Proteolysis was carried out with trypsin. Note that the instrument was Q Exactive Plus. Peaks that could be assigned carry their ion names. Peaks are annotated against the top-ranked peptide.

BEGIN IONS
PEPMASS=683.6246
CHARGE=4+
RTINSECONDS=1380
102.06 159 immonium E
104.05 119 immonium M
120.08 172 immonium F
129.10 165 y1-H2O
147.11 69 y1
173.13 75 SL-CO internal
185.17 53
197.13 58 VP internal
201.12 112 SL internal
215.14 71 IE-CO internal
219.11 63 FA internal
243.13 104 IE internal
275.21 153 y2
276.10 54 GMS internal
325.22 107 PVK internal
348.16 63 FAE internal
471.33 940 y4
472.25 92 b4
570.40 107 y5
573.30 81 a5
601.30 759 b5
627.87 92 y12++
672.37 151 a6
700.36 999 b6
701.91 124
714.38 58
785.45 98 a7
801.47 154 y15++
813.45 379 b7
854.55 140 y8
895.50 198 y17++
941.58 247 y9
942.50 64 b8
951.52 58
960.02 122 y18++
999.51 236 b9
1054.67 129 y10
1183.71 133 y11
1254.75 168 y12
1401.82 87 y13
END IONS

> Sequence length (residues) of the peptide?
It contains 25 residues.

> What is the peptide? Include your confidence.
* SRDIEVLEGMSLFAELSGNLVPVKK, probability 99%

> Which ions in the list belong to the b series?
b4, b5, b6, b7, b8 and b9.